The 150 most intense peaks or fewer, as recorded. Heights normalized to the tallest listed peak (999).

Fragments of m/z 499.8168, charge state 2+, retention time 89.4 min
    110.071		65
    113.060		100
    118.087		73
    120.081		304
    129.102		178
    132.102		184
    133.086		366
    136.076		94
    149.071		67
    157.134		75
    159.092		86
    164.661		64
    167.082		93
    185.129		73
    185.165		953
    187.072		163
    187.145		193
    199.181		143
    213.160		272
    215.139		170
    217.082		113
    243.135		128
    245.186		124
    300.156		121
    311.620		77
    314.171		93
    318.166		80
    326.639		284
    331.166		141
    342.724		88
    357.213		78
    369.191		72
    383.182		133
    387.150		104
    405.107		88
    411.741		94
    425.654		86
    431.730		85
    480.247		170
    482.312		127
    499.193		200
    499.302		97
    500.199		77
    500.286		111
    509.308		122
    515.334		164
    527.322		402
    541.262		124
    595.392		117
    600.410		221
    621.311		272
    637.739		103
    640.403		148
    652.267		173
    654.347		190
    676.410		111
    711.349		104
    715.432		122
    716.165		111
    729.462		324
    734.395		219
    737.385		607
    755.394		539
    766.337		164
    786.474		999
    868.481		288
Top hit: VLADLKVQL (50%); or VLKADLNII (35%); or VLGEKINIL (5%)
Fragment matches for the leading candidate: 132.102 = y1, 600.410 = y5, 715.432 = y6, 786.474 = y7, 213.160 = b2, 640.403 = b6, 243.135 = y2-NH3, 185.165 = a2, 300.156 = LAD internal, 357.213 = DLK internal

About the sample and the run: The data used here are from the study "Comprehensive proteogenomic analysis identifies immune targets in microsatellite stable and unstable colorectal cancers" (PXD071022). Source species: Homo sapiens. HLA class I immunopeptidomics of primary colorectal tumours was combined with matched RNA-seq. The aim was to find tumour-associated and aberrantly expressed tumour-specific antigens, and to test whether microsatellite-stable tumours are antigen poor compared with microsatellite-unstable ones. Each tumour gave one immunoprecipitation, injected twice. The sample: material: primary tumor tissue (colon); clinical group: colorectal adenocarcinoma; extract: HLA class I peptides (W6/32 immunoprecipitation). Was there a digestion step? No, the peptides were measured without protease treatment. The mass spectrometer was Orbitrap Ascend.